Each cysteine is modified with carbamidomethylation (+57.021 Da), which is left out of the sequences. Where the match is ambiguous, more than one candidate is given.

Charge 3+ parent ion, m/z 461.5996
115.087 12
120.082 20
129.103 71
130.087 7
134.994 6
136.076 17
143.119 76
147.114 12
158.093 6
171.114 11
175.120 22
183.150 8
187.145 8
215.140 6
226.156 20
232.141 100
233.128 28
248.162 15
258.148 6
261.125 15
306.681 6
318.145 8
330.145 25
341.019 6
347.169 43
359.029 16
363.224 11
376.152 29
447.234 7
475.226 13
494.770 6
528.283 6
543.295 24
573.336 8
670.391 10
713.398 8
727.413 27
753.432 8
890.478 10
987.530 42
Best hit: GIPKPYGPIIN[Deamidated]GR [99%]
Modified residues: deamidation on N11 | Monoisotopic mass: 1381.7718 Da | Mass error: +3.7 ppm | Explained intensity: 65% | Bonds covered: 9 of 12 | Precursor neutral mass: 1381.777 Da | Order taken from the database: G1-I2, P3-K4
Peak identities: imm(Y) = 136.076 | a2 = 143.119 | y1-NH3 = 158.093 | b2 = 171.114 | y1 = 175.120 | int PK = 226.156 | y2 = 232.141 | int PY-CO = 233.128 | int PY = 261.125 | int PYG = 318.145 | y3-NH3 = 330.145 | y3 = 347.169 | int PYGPI = 528.283 | int PKPYG = 543.295 | y5 = 573.336 | y6 = 670.391 | b7 = 713.398 | y7 = 727.413 | y8 = 890.478 | y9 = 987.530

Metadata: Sample origin: Homo sapiens. Ion dissociation was performed by HCD.